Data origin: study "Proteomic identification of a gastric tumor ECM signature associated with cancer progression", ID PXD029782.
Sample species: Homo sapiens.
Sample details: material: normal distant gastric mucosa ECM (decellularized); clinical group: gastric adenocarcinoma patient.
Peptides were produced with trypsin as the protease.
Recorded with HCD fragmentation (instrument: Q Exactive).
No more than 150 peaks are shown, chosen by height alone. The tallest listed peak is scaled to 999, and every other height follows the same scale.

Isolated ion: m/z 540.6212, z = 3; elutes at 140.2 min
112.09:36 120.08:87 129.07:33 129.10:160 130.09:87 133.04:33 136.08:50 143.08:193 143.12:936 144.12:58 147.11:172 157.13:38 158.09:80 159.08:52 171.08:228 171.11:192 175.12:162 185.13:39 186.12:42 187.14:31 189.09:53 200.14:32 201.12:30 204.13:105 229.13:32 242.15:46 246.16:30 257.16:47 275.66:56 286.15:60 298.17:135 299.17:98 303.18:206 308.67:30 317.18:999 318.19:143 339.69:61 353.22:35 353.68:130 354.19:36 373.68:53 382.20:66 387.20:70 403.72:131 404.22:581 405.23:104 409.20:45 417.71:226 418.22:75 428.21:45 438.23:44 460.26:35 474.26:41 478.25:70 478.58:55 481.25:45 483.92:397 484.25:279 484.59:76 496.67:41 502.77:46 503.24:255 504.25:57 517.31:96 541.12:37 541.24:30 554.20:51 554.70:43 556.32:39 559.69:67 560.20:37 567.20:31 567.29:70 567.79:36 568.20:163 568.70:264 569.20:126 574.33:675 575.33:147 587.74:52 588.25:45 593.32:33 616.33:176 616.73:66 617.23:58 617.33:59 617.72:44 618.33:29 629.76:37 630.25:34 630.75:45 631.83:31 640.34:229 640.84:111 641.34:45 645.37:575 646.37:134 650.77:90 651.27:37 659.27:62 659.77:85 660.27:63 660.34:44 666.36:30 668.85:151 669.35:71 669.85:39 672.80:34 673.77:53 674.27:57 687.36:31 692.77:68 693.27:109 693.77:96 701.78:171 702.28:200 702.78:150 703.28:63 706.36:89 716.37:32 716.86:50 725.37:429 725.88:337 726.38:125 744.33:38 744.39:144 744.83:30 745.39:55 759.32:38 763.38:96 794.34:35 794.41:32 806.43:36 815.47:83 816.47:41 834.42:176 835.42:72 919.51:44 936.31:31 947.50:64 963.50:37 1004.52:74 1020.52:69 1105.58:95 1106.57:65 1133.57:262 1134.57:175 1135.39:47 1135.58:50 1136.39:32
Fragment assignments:
- 112.09: immonium R-NH3
- 129.10: y1-H2O
- 130.09: y1-NH3
- 143.12: a2
- 144.12: a2 M+1
- 147.11: y1
- 171.11: b2
- 186.12: y2-H2O
- 204.13: y2
- 242.15: internal-GAL
- 299.17: y3-H2O
- 308.67: y6^2
- 317.18: y3
- 318.19: y3 M+1
- 428.21: y4-H2O
- 438.23: b5
- 481.25: internal-P(ox)GPRG
- 483.92: y15^3
- 484.25: y15^3 M+1
- 484.59: y15^3 M+2
- 502.77: b11^2
- 503.24: y5
- 504.25: y5 M+1
- 593.32: internal-PRGPQG
- 616.33: y6
- 617.33: y6 M+1
- 631.83: y13-NH3^2
- 640.34: y13^2
- 640.84: y13^2 M+1
- 641.34: y13^2 M+2
- 660.34: y14-NH3^2
- 668.85: y14^2
- 669.35: y14^2 M+1
- 669.85: y14^2 M+2
- 687.36: y7
- 716.37: y15-H2O^2
- 716.86: y15-NH3^2
- 725.37: y15^2
- 725.88: y15^2 M+1
- 726.38: y15^2 M+2
- 744.39: y8
- 745.39: y8 M+1
- 1004.52: b11
Peptide candidates:
#1 GLP(ox)GPRGPQGALGEP(ox)GK 75%
Observed mass: 1618.842 Da